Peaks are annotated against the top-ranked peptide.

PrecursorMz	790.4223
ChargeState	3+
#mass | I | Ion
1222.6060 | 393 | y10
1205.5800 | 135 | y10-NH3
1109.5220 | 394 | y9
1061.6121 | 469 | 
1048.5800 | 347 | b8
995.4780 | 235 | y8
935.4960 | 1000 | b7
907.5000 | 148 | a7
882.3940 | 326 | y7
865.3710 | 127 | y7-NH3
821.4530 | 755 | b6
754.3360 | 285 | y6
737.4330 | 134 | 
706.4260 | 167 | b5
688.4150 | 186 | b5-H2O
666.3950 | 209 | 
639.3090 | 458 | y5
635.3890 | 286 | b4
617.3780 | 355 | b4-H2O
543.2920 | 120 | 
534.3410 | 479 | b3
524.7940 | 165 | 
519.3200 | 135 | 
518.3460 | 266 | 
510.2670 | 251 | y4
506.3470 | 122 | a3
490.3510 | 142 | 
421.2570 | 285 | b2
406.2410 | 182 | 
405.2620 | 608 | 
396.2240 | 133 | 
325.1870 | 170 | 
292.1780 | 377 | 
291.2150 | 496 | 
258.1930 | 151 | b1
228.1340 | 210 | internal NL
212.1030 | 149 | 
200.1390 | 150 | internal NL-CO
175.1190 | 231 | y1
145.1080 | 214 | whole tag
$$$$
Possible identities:
#1 (+144.10)-IYLTADNLVLNLQDESFTR: confident
Mods: an iTRAQ 4-plex tag on the N-terminus; Chemical formula: C103[13C]3H169N26[15N]O34; Precursor error: +2.3 ppm; Explained intensity: 67%; Backbone bonds with an ion: 16 of 18; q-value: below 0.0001; From protein: Prohibitin-2 (Phb2, O35129); Residues: 271-289; Species: Mus musculus; Order not fixed by the main ion series: S16-T18

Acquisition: Species sampled: Mus musculus. Sample details: material: sperm; itraq mix: Cmtm4 knockout and wild type. The protease used was trypsin. The spectra were recorded on Q Exactive.